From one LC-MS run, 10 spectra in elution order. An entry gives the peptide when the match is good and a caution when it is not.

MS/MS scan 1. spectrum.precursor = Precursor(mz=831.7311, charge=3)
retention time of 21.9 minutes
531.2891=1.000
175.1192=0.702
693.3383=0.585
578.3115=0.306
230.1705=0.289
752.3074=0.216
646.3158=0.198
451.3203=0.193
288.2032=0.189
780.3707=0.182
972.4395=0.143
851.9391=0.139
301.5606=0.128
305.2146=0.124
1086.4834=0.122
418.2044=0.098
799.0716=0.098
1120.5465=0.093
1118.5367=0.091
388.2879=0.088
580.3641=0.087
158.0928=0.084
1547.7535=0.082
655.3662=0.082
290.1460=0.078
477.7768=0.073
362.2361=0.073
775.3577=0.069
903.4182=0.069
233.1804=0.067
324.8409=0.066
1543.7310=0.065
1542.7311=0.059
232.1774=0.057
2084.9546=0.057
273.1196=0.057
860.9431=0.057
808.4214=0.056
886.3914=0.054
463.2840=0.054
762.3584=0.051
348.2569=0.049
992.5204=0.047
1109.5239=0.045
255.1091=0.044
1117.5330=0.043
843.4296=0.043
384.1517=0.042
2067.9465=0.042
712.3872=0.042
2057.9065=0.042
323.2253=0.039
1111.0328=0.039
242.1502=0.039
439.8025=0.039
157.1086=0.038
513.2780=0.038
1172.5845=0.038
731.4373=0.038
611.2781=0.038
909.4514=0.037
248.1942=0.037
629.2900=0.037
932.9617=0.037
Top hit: [TMTpro]-GTDDSPK[TMTpro]NS[Phospho]QEDLQDR, probability 99%
Mods: a TMTpro tag on the N-terminus, a TMTpro tag on K7 and phosphorylation on S9
Calculated mass: 2492.1677 Da
Precursor mass error: +1.5 ppm
Bonds covered: 14 of 15
Interpreted peaks:
y1: 175.1192
y2: 290.1460
y3: 418.2044
y4: 531.2891
y5: 646.3158
y6: 775.3577
y7: 903.4182
b1: 362.2361
b2: 463.2840
b3: 578.3115
b4: 693.3383
b5: 780.3707
b7(2+): 655.3662
b8(2+): 712.3872
y1-18: 157.1086
y1-17: 158.0928
y2-17: 273.1196
y4-18: 513.2780
y5-17: 629.2900
y7-17: 886.3914
y8-98: 972.4395
y9-98: 1086.4834
y11-98(2+): 808.4214
y12-98(2+): 851.9391
y13-98(2+): 909.4514
b5-18: 762.3584
b12-98(2+): 932.9617
precursor-98(3+): 799.0716
int LQ: 242.1502
int SPK[TMTpro]N: 731.4373
whole tag: 305.2146

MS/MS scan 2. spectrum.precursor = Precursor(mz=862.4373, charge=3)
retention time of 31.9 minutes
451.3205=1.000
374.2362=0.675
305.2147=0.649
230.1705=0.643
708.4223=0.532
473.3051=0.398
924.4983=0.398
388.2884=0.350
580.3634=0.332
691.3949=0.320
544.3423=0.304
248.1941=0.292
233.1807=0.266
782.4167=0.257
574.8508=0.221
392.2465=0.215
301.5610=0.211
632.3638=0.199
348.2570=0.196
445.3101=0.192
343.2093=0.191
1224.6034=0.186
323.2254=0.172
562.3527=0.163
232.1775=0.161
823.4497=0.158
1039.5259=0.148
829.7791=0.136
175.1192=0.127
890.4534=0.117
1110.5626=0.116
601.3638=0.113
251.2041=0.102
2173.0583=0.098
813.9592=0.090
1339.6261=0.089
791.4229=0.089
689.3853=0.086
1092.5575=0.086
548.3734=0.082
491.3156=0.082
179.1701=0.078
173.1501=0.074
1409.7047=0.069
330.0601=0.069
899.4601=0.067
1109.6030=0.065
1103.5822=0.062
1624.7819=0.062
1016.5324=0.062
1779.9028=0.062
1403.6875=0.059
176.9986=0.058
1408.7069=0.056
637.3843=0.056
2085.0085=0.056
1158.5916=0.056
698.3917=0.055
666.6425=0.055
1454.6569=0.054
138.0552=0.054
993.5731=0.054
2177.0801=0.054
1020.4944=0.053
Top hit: [TMTpro]-S[Phospho]VAGK[TMTpro]DDNADTDQEK[TMTpro], probability 99%
Mods: a TMTpro tag on the N-terminus, phosphorylation on S1, a TMTpro tag on K5 and a TMTpro tag on K15
Calculated mass: 2584.2839 Da
Precursor mass error: +2.4 ppm
Bonds covered: 10 of 14
Interpreted peaks:
y1: 451.3205
y2: 580.3634
y3: 708.4223
y4: 823.4497
y5: 924.4983
y6: 1039.5259
y7: 1110.5626
y8: 1224.6034
y9: 1339.6261
y10: 1454.6569
y2-18: 562.3527
y3-17: 691.3949
y7-18: 1092.5575
b2-98: 473.3051
b3-98: 544.3423
b4-98: 601.3638
b6-98(2+): 574.8508
b7-98(2+): 632.3638
b8-98(2+): 689.3853
b10-98(2+): 782.4167
b12-98: 1779.9028
b12-98(2+): 890.4534
precursor-98(3+): 829.7791
whole tag: 305.2147

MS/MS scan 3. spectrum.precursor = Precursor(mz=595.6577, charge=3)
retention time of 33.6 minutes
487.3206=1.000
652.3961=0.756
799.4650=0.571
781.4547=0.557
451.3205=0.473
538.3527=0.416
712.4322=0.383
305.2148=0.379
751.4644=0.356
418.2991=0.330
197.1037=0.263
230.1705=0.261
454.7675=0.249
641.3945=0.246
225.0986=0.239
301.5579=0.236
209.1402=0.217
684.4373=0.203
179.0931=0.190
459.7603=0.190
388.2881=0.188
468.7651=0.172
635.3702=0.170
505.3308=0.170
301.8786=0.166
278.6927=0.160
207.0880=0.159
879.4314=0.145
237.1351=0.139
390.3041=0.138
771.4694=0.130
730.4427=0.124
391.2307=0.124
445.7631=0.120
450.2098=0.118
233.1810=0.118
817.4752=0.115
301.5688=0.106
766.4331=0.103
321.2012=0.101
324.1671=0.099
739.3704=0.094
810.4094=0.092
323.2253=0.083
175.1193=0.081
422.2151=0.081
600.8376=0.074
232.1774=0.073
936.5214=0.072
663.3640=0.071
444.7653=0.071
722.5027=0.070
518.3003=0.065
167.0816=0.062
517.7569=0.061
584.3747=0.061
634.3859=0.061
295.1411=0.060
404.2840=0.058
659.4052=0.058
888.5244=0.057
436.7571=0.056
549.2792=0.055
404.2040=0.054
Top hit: [TMTpro]-IS[Phospho]PGASHVNSK[TMTpro], probability 99%
Mods: a TMTpro tag on the N-terminus, phosphorylation on S2 and a TMTpro tag on K11
Calculated mass: 1783.9479 Da
Precursor mass error: +1.9 ppm
Bonds covered: 9 of 10
Interpreted peaks:
y1: 451.3205
y2: 538.3527
y3: 652.3961
y4: 751.4644
y5: 888.5244
y5(2+): 444.7653
y9(2+): 600.8376
b1: 418.2991
b4: 739.3704
b5: 810.4094
b7(2+): 517.7569
y3-18: 634.3859
y3-17: 635.3702
b2-98: 487.3206
b3-98: 584.3747
b4-98: 641.3945
b5-98: 712.4322
b6-98: 799.4650
b6-18: 879.4314
b7-98: 936.5214
b7-98(2+): 468.7651
b8-98(2+): 518.3003
a1: 390.3041
int SH-28: 197.1037
int SH-18: 207.0880
int HV-28: 209.1402
int SH: 225.0986
int HV: 237.1351
int SHV: 324.1671
int PGASH: 450.2098
int PGASHV: 549.2792
whole tag: 305.2148

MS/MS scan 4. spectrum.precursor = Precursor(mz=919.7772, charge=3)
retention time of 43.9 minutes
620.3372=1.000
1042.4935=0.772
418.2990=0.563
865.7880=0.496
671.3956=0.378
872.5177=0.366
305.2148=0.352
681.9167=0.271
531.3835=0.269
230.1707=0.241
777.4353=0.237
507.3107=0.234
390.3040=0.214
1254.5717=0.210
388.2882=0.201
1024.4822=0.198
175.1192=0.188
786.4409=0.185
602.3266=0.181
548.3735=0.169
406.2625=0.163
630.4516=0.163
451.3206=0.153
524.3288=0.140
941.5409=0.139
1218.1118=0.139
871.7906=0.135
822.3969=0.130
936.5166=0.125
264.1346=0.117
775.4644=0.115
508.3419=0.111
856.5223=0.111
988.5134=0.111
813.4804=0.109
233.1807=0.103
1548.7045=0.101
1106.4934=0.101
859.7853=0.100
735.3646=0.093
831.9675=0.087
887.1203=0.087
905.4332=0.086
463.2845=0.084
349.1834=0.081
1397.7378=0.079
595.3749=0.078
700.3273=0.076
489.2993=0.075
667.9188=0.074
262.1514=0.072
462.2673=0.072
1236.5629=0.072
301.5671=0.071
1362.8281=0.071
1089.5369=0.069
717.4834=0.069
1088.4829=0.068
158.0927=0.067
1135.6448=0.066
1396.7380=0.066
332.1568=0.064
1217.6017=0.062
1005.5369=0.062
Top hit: [TMTpro]-ILVSSSRPQS[Phospho]PDHM[Oxidation]SDASISSR, probability 95%
Mods: a TMTpro tag on the N-terminus, phosphorylation on S10 and oxidation on M14
Calculated mass: 2756.3125 Da
Precursor mass error: -1.0 ppm
Bonds covered: 13 of 21
Interpreted peaks:
y1: 175.1192
y2: 262.1514
y3: 349.1834
y4: 462.2673
y6: 620.3372
y7: 735.3646
y8: 822.3969
y10: 1106.4934
b1: 418.2990
b2: 531.3835
b3: 630.4516
b4: 717.4834
b7(2+): 524.3288
y1-17: 158.0927
y3-17: 332.1568
y6-18: 602.3266
y9-64: 905.4332
y10-64: 1042.4935
y10-18: 1088.4829
y12-64: 1254.5717
b10-98(2+): 671.3956
b12-98(2+): 777.4353
a1: 390.3040
precursor-98(3+): 887.1203
whole tag: 305.2148

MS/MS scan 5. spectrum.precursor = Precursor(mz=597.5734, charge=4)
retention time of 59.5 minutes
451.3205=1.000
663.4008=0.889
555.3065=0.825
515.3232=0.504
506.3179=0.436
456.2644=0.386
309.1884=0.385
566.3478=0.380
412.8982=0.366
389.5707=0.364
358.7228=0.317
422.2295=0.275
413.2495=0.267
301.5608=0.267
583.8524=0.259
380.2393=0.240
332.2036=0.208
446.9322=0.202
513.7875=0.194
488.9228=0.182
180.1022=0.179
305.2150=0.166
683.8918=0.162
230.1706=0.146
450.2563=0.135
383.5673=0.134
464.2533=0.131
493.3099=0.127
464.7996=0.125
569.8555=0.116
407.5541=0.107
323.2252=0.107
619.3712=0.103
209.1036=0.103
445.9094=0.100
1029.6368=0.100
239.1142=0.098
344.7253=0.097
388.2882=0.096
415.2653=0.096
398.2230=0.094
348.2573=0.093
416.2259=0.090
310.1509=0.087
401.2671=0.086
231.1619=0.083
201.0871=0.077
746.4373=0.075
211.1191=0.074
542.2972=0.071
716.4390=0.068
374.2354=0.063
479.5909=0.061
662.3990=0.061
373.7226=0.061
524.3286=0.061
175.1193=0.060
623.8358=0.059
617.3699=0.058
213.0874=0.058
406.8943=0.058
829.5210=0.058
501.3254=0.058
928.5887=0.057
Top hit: [TMTpro]-RSS[Phospho]VLVTHAELM[Oxidation]PDK[TMTpro], probability 75%; alternatively [TMTpro]-RS[Phospho]SVLVTHAELM[Oxidation]PDK[TMTpro], probability 25%
Interpreted peaks for the leading candidate:
y1: 451.3205
y2: 566.3478
y3: 663.4008
y3(2+): 332.2036
b1(2+): 231.1619
b5(2+): 464.2533
b6(2+): 513.7875
b8(3+): 422.2295
b9(3+): 445.9094
b10(3+): 488.9228
y4-64: 746.4373
b3-98: 617.3699
b3-98(2+): 309.1884
b4-98: 716.4390
b4-98(2+): 358.7228
b5-98: 829.5210
b5-98(2+): 415.2653
b6-98: 928.5887
b6-98(2+): 464.7996
b7-98: 1029.6368
b7-98(2+): 515.3232
b7-18(2+): 555.3065
b8-98(2+): 583.8524
b8-18(2+): 623.8358
b9-98(2+): 619.3712
b10-98(2+): 683.8918
int AE: 201.0871
int HA: 209.1036
int TH-28: 211.1191
int PD: 213.0874
int TH: 239.1142
int THA: 310.1509
whole tag: 305.2150

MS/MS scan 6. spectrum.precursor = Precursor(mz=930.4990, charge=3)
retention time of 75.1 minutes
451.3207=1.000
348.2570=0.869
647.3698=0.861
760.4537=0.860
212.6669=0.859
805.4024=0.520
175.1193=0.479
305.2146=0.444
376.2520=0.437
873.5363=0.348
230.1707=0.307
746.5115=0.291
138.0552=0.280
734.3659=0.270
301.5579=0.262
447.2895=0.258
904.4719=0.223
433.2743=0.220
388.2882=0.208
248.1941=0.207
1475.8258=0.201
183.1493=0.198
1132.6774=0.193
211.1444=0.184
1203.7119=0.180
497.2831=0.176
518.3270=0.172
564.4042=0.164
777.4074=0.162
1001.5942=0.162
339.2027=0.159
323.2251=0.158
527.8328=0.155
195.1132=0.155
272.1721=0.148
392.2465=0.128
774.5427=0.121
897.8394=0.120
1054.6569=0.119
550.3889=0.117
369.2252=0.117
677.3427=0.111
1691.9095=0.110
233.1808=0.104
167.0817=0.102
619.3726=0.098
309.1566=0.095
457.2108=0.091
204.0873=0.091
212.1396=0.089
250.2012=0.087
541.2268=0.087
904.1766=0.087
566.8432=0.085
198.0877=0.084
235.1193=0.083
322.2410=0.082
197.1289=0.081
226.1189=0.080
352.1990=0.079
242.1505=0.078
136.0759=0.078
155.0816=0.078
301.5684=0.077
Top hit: [TMTpro]-AAAELLQSQGSQAGGSQT[Phospho]LK[TMTpro]R, probability 55%; alternatively [TMTpro]-AAAELLQSQGSQAGGS[Phospho]QTLK[TMTpro]R, probability 45%
Interpreted peaks for the leading candidate:
y1: 175.1193
b1: 376.2520
b2: 447.2895
b3: 518.3270
b4: 647.3698
b5: 760.4537
b6: 873.5363
b7: 1001.5942
y8-98: 1132.6774
y8-98(2+): 566.8432
y9-98: 1203.7119
y12-98: 1475.8258
a1: 348.2570
a4: 619.3726
precursor-98(3+): 897.8394
whole tag: 305.2146

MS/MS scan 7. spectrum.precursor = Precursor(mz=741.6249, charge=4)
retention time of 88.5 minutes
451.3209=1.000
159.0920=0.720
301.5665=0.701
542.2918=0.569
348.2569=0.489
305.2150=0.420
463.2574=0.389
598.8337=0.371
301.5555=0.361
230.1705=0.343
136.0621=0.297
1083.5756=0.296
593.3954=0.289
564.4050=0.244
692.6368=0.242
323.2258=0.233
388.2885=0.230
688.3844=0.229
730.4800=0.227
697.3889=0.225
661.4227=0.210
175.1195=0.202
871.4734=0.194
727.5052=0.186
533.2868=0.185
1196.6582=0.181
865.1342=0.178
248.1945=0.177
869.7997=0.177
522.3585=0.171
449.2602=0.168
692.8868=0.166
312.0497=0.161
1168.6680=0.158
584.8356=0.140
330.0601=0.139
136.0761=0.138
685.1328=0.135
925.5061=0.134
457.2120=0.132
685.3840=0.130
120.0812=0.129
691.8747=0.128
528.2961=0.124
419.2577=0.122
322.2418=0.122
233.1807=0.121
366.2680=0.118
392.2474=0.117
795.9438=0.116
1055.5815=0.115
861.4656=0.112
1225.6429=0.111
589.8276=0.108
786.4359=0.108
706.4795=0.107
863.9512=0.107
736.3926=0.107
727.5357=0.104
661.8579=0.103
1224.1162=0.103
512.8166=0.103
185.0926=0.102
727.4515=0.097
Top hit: [TMTpro]-RTFSEASIWSQQS[Phospho]SRPS[Phospho]LK[TMTpro], probability 30%; alternatively [TMTpro]-RTFSEASIWSQQSS[Phospho]RPS[Phospho]LK[TMTpro], probability 30%; alternatively [TMTpro]-RTFSEASIWSQQS[Phospho]S[Phospho]RPSLK[TMTpro], probability 10%; alternatively [TMTpro]-RTFSEASIWS[Phospho]QQSSRPS[Phospho]LK[TMTpro], probability 10%
Interpreted peaks for the leading candidate:
y1: 451.3209
y2: 564.4050
b5: 925.5061
b5(2+): 463.2574
b7: 1083.5756
b7(2+): 542.2918
b8: 1196.6582
b8(2+): 598.8337
b9(2+): 691.8747
y4-98: 730.4800
b7-18(2+): 533.2868
b8-18(2+): 589.8276
a7: 1055.5815
a8: 1168.6680
Imm-F: 120.0812
Imm-W: 159.0920
whole tag: 305.2150

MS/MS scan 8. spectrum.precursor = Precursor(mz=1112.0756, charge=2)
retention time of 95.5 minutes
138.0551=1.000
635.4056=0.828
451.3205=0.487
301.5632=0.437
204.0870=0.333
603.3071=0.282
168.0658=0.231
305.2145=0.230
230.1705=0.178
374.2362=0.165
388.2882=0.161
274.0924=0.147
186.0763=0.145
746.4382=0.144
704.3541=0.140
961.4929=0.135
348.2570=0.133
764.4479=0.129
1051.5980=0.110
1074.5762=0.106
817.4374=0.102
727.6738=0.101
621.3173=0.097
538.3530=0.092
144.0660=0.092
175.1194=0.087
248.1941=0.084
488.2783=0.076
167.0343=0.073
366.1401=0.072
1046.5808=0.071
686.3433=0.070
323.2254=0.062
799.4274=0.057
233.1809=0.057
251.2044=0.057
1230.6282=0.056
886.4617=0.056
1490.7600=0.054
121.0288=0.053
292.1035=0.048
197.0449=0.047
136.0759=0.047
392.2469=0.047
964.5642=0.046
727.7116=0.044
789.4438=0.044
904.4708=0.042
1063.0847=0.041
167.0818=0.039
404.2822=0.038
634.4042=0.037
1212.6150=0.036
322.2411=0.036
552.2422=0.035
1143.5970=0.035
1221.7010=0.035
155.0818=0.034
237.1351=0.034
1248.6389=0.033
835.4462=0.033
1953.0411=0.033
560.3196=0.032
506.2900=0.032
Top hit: [TMTpro]-SNDTLS[Phospho]GISSIEPSK[TMTpro], probability 65%; alternatively [TMTpro]-SNDT[Phospho]LSGISSIEPSK[TMTpro], probability 35%
Interpreted peaks for the leading candidate:
y1: 451.3205
y2: 538.3530
y3: 635.4056
y4: 764.4479
y6: 964.5642
y7: 1051.5980
y9: 1221.7010
b1: 392.2469
b2: 506.2900
b3: 621.3173
b5: 835.4462
y4-18: 746.4382
y10-17(2+): 686.3433
b2-18: 488.2783
b3-18: 603.3071
b4-18: 704.3541
b5-18: 817.4374
b6-98: 904.4708
b7-98: 961.4929
b8-98: 1074.5762
b10-98: 1248.6389
b12-98: 1490.7600
precursor-98(2+): 1063.0847
whole tag: 305.2145

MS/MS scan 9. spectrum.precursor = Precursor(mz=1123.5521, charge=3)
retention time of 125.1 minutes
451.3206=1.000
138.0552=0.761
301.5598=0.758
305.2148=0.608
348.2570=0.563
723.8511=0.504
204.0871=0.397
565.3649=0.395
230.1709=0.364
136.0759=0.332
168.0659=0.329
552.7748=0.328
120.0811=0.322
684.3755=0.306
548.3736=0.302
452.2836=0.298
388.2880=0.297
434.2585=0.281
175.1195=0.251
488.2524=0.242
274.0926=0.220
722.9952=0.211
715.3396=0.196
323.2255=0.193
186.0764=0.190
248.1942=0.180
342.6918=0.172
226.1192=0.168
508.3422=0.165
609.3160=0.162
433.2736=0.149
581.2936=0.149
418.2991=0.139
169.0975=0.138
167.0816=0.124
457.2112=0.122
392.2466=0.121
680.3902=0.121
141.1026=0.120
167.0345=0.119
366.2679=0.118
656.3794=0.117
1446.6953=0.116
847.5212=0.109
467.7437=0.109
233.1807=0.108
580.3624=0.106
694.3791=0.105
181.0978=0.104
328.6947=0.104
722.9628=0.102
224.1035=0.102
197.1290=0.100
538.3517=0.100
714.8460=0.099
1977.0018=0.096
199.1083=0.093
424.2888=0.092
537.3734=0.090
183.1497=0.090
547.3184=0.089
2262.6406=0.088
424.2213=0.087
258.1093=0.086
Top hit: [TMTpro]-QNHYQELNDILSLGNFTES[Phospho]TDGGK[TMTpro], probability 40%; alternatively [TMTpro]-QNHYQELNDILSLGNFTEST[Phospho]DGGK[TMTpro], probability 25%; alternatively [TMTpro]-QNHYQELNDILS[Phospho]LGNFTESTDGGK[TMTpro], probability 20%; alternatively [TMTpro]-QNHYQELNDILSLGNFT[Phospho]ESTDGGK[TMTpro], probability 15%
Interpreted peaks for the leading candidate:
y1: 451.3206
y2: 508.3422
y3: 565.3649
y4: 680.3902
b1: 433.2736
b2: 547.3184
b3: 684.3755
b3(2+): 342.6918
b4(2+): 424.2213
b5(2+): 488.2524
b6(2+): 552.7748
b7(2+): 609.3160
b9: 1446.6953
b9(2+): 723.8511
b9-18(2+): 714.8460
b9-17(2+): 715.3396
a3: 656.3794
Imm-F: 120.0811
Imm-Y: 136.0759
whole tag: 305.2148

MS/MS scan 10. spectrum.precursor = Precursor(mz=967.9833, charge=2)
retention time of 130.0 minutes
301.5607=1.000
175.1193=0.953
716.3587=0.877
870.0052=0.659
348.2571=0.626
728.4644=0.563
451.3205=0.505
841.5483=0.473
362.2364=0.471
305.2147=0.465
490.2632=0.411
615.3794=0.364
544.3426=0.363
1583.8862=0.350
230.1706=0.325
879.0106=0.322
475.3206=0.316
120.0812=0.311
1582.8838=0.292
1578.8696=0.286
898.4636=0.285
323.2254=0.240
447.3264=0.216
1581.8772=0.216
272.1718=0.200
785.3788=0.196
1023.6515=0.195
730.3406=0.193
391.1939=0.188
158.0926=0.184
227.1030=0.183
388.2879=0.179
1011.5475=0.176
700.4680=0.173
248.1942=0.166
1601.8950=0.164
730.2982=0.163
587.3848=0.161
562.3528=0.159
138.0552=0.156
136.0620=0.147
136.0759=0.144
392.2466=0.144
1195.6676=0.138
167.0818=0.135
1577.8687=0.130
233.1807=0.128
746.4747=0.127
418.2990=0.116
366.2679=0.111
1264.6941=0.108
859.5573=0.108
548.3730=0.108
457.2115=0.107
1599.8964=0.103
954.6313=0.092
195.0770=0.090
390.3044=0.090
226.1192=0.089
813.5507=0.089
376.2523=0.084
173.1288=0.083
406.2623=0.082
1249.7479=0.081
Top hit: [TMTpro]-GIS[Phospho]ALLLS[Phospho]PEVTDR, probability 99%
Mods: a TMTpro tag on the N-terminus, phosphorylation on S3 and phosphorylation on S8
Calculated mass: 1933.9488 Da
Precursor mass error: +1.7 ppm
Bonds covered: 6 of 13
Interpreted peaks:
y1: 175.1193
y3: 391.1939
y4: 490.2632
y6: 716.3587
b1: 362.2364
b2: 475.3206
y1-17: 158.0926
y7-98: 785.3788
y8-98: 898.4636
y9-98: 1011.5475
y11-98: 1195.6676
b3-98: 544.3426
b4-98: 615.3794
b5-98: 728.4644
b6-98: 841.5483
b7-98: 954.6313
a2: 447.3264
whole tag: 305.2147

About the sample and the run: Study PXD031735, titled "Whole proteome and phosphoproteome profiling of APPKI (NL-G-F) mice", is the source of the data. Species sampled: Mus musculus. The sample: material: brain. Digestion: trypsin. Mass spectrometer: Q Exactive HF. Fragmentation method: HCD.